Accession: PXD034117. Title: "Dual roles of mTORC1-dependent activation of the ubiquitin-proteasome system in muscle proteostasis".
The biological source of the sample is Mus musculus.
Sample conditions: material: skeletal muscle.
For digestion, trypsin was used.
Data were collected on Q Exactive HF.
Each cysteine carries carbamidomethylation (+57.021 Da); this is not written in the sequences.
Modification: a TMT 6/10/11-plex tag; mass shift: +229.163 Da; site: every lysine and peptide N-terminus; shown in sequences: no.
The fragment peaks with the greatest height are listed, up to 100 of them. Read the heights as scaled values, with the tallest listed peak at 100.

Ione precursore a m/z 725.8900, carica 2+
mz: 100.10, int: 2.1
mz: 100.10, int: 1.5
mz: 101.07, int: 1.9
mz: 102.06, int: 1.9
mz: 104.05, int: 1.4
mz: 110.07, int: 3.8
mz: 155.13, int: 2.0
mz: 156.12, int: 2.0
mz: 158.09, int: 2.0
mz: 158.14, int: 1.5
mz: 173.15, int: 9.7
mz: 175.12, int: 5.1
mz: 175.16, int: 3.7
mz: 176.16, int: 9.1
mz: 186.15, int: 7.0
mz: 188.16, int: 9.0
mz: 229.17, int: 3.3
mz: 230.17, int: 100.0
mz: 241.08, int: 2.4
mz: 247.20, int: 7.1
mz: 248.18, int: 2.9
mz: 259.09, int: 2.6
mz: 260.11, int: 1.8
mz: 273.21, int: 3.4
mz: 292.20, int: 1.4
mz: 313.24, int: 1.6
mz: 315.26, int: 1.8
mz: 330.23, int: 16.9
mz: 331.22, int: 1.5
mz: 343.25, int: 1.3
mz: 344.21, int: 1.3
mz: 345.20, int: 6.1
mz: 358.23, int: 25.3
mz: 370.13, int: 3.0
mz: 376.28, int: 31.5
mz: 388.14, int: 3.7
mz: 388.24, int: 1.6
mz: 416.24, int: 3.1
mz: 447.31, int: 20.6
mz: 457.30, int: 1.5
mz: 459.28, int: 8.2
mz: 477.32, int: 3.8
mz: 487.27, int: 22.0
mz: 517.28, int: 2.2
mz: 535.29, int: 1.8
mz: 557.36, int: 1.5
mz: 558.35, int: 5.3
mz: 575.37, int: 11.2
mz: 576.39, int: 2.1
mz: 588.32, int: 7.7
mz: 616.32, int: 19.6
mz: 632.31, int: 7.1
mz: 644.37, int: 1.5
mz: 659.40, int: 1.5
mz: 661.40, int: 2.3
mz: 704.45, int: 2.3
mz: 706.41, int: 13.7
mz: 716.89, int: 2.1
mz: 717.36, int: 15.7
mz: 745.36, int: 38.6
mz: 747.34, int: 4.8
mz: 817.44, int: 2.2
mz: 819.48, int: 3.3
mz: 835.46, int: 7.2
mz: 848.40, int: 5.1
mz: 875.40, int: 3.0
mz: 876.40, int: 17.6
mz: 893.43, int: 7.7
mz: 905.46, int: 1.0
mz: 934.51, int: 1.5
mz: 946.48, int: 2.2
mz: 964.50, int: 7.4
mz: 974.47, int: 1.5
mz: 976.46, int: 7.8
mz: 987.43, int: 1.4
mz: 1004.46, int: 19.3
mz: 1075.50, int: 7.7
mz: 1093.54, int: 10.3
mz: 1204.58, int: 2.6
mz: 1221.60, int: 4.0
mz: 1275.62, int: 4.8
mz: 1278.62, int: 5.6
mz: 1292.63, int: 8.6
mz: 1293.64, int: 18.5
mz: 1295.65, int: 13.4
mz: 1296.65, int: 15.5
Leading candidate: QEEEMQAK
Chance of being right: 0.99
Next best: none
Elemental formula: C55[13C]8H105N13[15N]2O21S | Calculated mass: 1449.7539 Da | Precursor error: +7.9 ppm | Intensity explained: 68% | Cleavages seen: 7 of 7 | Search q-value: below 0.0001 | Source protein: Myosin-11 (Myh11, O08638) | Protein positions: 850-857 | Neutral mass: 1449.765 Da | Order not shown by the fragments: none
Peaks accounted for: intact tag 230.17, b4+ 745.36, y1+ 376.28, b1+ 358.23, b2+ 487.27, y2+ 447.31, b3+ 616.32, b6+ 1004.46, b5+ 876.40, a1+ 330.23, a4+ 717.36, y4+ 706.41, y3+ 575.37, y7+ 1093.54, a2+ 459.28, a6+ 976.46, b7+ 1075.50, a3+ 588.32, y6+ 964.50, y5+ 835.46, y4-NH3++ 345.20, y3-NH3+ 558.35, a5+ 848.40, internal EEE 388.14, internal EEE-H2O 370.13, internal EE 259.09, internal EE-H2O 241.08, y5-H2O+ 817.44, y6-H2O+ 946.48, p-H2O++ 716.89, immonium Q 101.07, immonium E 102.06, internal MQ 260.11, y3-H2O+ 557.36, b6-NH3+ 987.43, immonium M 104.05